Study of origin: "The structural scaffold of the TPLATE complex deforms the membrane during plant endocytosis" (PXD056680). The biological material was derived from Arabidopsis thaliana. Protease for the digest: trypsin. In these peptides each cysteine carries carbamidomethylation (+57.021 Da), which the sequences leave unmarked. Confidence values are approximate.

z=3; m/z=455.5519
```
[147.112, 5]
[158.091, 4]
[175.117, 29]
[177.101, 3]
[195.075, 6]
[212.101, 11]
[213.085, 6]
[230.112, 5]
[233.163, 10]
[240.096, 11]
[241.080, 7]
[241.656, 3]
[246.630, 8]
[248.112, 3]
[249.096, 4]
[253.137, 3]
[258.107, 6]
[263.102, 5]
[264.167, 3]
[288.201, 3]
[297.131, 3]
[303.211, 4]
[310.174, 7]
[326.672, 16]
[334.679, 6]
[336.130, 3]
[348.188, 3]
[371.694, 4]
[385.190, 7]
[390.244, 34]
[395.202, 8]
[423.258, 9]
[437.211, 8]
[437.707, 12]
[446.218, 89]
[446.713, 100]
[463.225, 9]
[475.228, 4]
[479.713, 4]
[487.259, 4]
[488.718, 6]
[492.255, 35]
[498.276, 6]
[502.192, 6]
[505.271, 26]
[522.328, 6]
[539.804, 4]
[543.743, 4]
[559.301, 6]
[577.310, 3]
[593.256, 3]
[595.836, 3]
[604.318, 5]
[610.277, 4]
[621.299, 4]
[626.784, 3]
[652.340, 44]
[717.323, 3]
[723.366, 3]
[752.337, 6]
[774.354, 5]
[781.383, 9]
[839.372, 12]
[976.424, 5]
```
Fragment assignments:
- 175.117: y1 +R
- 395.202: y3 +GY
- 492.255: y4 +P
- 246.630: y4^2+
- 621.299: y5 +E
- 752.337: y6 +M
- 839.372: y7 +S
- 976.424: y8 +H
- 488.718: y8^2+
- 158.091: y1-NH3
- 475.228: y4-NH3
- 479.713: y8-H2O^2+
- 543.743: y9-H2O^2+
- 233.163: a2
Proposed peptide: LFQHSMEPGYR
Certainty: 99%
Mods: none
Formula: C61H89N17O17S
Calculated monoisotopic mass: 1363.6343 Da
Specificity: one end was not made by the enzyme
Residues whose order the peaks leave open: L1-Q3, G9-Y10